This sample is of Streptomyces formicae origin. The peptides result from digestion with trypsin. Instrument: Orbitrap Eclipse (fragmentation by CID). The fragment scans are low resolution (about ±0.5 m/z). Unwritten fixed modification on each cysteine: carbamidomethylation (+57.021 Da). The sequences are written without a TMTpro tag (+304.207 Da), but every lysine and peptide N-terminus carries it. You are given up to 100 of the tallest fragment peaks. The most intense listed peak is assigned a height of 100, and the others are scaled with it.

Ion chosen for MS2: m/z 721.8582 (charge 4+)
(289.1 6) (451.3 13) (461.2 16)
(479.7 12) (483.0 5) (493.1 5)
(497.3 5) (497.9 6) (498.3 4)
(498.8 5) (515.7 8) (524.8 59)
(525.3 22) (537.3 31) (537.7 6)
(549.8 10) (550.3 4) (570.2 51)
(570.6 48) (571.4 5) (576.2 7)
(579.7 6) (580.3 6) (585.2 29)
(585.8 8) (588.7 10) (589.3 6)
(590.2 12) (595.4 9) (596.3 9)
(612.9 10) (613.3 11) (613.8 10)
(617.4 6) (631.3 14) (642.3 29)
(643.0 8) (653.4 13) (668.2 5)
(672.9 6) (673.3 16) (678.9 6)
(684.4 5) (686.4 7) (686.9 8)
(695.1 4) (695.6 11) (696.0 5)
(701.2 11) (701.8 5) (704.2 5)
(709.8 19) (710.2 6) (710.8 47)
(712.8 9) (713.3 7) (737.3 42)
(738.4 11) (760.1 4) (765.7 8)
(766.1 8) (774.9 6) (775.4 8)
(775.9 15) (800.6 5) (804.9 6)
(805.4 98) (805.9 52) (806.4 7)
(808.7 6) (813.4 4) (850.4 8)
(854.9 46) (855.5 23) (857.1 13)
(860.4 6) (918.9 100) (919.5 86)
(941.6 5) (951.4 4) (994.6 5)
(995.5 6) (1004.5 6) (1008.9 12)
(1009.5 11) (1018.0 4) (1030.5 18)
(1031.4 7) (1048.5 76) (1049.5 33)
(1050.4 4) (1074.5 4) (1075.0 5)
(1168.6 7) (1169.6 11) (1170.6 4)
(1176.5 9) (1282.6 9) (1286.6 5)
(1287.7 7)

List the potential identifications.
IEHDGELAGGYYVQPTIFEGDNR
Confidence: 99%

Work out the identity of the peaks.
[(289.1, "y2 +NR"), (461.2, "y4 +GD"), (590.2, "y5 +E"), (737.3, "y6 +F"), (850.4, "y7 +I"), (951.4, "y8 +T"), (1048.5, "y9 +P"), (524.8, "y9 2+"), (1176.5, "y10 +Q"), (588.7, "y10 2+"), (684.4, "b3 +IEH"), (549.8, "b7 2+"), (585.2, "b8 2+ +A"), (642.3, "b10 2+ +GG"), (805.4, "b12 2+ +YY"), (854.9, "b13 2+ +V"), (918.9, "b14 2+ +Q"), (1018.0, "b16 2+ +PT"), (1030.5, "y9-H2O"), (1169.6, "b8 or y21 2+"), (738.4, "y6 isotope"), (1031.4, "y9-H2O isotope"), (1049.5, "y9 isotope")]

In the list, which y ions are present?
y2, y4, y5, y6, y7, y8, y9 and y10.

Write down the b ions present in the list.
b3, b7, b8, b10, b12, b13, b14 and b16.